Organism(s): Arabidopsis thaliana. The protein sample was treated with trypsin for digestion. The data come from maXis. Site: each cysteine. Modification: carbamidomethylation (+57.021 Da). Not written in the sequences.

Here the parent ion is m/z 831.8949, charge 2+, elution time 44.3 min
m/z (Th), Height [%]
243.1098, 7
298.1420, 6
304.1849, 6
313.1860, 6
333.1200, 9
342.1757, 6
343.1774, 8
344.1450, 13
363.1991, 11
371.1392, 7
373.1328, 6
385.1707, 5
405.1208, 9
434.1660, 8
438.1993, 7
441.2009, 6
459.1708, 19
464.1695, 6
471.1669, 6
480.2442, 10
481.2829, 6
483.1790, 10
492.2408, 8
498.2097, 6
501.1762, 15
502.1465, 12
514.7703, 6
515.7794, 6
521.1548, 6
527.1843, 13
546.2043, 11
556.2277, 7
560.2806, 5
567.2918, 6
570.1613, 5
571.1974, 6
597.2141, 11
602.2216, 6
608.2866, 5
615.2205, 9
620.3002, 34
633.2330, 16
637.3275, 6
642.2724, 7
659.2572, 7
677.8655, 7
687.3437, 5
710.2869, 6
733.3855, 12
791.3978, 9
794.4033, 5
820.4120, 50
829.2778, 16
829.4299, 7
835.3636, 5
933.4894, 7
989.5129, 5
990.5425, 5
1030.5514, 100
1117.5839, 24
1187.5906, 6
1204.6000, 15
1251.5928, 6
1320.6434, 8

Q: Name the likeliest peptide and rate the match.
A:
1. DDLDSSPISIQESTR	0.99

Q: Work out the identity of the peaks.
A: 344.15 -> b3; 363.20 -> y3; 459.17 -> b4; 492.24 -> y4; 515.78 -> y9++; 546.20 -> b5; 615.22 -> b6-H2O; 620.30 -> y5; 633.23 -> b6; 733.39 -> y6; 820.41 -> y7; 933.49 -> y8; 1030.55 -> y9; 1117.58 -> y10; 1187.59 -> y11-NH3